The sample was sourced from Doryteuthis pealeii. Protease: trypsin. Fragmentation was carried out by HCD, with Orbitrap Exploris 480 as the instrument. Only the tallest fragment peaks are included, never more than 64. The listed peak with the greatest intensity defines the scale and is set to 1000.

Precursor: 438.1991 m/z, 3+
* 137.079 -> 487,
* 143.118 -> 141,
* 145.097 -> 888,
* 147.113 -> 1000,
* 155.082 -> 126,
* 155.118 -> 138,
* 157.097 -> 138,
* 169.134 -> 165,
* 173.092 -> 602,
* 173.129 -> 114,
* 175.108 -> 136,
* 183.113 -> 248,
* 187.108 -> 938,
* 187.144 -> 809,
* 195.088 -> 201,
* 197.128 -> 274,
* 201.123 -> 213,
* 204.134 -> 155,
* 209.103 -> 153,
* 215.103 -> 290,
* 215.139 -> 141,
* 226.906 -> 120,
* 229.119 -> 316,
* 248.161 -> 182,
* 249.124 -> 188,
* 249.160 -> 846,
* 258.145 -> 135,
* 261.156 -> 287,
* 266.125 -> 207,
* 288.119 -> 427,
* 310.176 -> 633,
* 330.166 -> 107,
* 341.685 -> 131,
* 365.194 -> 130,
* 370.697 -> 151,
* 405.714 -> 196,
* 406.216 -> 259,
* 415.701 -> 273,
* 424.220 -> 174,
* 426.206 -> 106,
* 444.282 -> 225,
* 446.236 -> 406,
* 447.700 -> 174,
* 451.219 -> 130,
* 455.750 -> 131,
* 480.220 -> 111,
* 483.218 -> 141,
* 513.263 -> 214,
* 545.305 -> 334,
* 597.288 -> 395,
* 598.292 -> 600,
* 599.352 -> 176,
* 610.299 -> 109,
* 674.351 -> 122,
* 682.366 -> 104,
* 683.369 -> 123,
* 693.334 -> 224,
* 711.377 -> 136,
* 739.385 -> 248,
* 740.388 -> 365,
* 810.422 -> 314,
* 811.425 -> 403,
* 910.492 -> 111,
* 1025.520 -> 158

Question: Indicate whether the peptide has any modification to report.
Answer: Yes, the peptide bears oxidation on M1 and oxidation on M6.

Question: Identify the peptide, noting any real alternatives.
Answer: M[Oxidation]TVAHM[Oxidation]WYGGK
Confidence: near certain, 99%
Close rivals: none

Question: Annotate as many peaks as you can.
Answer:
147.113: y1+
187.108: y2-NH3+
204.134: y2+
261.156: y3+
415.701: y7-CH4SO++
424.220: y4+
447.700: y7++
451.219: y8-CH4SO++
483.218: y8++
610.299: y5+
693.334: y6-CH4SO+